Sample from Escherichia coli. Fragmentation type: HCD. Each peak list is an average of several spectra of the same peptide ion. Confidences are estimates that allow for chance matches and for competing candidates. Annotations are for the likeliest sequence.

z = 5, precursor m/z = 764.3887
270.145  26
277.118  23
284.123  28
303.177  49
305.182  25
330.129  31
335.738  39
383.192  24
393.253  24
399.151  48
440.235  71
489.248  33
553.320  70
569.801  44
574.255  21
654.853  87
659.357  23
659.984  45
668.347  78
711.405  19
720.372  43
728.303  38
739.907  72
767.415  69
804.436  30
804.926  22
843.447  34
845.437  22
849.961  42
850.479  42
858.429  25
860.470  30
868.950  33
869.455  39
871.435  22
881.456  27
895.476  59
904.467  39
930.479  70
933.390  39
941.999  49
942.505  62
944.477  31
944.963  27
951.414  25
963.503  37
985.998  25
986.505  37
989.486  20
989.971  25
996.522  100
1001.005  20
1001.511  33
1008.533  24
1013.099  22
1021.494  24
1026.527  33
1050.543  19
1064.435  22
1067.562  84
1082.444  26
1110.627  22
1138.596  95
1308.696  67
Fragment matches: 335.738 is y5++, 393.253 is y6++, 881.456 is y22+++, 930.479 is y23+++, 963.503 is y24+++, 996.522 is y25+++
Best candidate: FANPQEGSVVFDDQIRGPIEFSNQELDDLIIRR, about even